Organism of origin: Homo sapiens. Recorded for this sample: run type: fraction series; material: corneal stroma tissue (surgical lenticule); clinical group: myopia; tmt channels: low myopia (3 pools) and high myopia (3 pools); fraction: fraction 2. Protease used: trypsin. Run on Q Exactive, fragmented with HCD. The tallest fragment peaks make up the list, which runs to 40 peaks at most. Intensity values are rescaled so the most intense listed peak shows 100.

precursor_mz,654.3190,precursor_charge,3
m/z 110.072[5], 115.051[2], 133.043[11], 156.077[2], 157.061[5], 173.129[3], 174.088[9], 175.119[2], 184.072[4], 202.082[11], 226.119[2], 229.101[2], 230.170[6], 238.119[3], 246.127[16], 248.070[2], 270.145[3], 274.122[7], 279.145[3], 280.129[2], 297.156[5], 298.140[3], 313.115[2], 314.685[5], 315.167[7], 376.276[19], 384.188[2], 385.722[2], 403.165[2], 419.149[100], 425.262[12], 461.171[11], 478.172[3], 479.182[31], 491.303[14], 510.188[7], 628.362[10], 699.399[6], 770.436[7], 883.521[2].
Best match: NSLC[+57.0215]IENSC[+57.0215]IAAHDK[+229.1629]
Estimated confidence: confident
Mass error: +0.3 ppm
Share of listed intensity explained: 36%
Bonds covered: 8 of 14
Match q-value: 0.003
Protein: Transforming growth factor-beta-induced protein ig-h3 (TGFBI, Q15582)
Location: 470-484
Stretches of unproven order: N1-S2, C4-C9
Identified fragments: y_1 +K[+229.1629] 376.276; y_2 +D 491.303; y_3 +H 628.362; y_3²⁺ 314.685; y_4 +A 699.399; y_5 +A 770.436; y_5²⁺ 385.722; y_6 +I 883.521; b_2 +NS 202.082; b_3 +L 315.167; b_2-H2O 184.072; b_3-H2O 297.156; b_3-NH3 298.140; a_2 174.088; int C[+57.0215]IE 403.165; imm(H) 110.072; imm(C(cam)) 133.043; whole tag 230.170